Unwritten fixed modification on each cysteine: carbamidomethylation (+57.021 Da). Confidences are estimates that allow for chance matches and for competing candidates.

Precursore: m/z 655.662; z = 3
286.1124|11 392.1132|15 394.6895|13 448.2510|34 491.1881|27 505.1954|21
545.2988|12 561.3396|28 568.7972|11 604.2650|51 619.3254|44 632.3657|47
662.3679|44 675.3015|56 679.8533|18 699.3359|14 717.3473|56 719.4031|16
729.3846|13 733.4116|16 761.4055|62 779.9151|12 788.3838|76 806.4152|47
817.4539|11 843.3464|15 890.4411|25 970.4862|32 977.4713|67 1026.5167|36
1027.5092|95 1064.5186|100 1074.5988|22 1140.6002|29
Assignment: IM[Oxidation]DEVIAISSEEAIETAK, 99%
Modifications: oxidation on M2
Molecular formula: C83H141N19O33S
Monoisotopic mass: 1963.9660 Da
Cleavages seen: 9 of 17
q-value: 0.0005
Residues whose order the peaks leave open: I1-E4, A13-K18
Annotated peaks:
| m/z | ion |
|---|---|
| 392.1132 | int(M[Oxidation]DE) |
| 505.1954 | b4 |
| 604.2650 | b5 |
| 632.3657 | y6 |
| 699.3359 | b6-H2O |
| 717.3473 | b6 |
| 761.4055 | y7 |
| 788.3838 | b7 |
| 890.4411 | y8 |
| 970.4862 | b9-H2O |
| 977.4713 | y9 |
| 1064.5186 | y10 |

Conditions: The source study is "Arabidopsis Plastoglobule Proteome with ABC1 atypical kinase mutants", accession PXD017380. The specimen is from Arabidopsis thaliana. Thylakoids pelleted from leaf homogenate; plastoglobules released by sonication and floated on sucrose, lyophilized; SDS-PAGE, lanes cut into 7 or 9 slices, in-gel trypsin digestion; label-free nano-LC-MS/MS on Q Exactive. The enzyme used for digestion was trypsin. Instrument | Q Exactive.